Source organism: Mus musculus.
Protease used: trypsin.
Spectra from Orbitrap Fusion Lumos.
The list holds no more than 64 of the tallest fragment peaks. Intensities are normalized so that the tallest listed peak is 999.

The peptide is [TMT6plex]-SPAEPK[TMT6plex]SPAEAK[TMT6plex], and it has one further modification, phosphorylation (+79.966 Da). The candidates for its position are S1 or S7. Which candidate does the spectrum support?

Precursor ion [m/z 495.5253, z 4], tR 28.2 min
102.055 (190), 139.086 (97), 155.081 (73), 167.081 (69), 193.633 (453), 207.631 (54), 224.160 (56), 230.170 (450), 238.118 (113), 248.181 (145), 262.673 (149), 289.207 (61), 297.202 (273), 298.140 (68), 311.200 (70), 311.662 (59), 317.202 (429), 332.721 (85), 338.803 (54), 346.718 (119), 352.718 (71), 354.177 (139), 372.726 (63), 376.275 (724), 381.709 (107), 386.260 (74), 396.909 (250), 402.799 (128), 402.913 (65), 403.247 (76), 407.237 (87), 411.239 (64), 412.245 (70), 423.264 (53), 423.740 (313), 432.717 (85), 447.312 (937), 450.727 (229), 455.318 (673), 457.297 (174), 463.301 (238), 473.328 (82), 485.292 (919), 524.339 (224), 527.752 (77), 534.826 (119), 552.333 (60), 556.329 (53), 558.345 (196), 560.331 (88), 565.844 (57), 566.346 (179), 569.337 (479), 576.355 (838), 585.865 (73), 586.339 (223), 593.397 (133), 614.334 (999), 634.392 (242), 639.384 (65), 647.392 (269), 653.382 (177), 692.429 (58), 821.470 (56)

The ions b1 at 317.202, b3 at 485.292 and b4 at 614.334 fit S7 and not S1. Localized to S7: [TMT6plex]-SPAEPK[TMT6plex]S[Phospho]PAEAK[TMT6plex].

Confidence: 99%
Annotated peaks: {"E immonium": 102.055, "y2++": 224.160, "intact tag": 230.170, "a1": 289.207, "PAE internal": 298.140, "b1": 317.202, "y5++": 372.726, "y1": 376.275, "a2": 386.260, "y6-H3PO4++": 407.237, "y2": 447.312, "PK[TMT6plex] internal": 455.318, "a3": 457.297, "b3": 485.292, "b6++": 534.826, "y3-H2O": 558.345, "b7-H3PO4++": 569.337, "y3": 576.355, "y7-H3PO4++": 585.865, "a4": 586.339, "b4": 614.334, "y8-H3PO4++": 634.392, "y4": 647.392, "b9-H3PO4++": 653.382}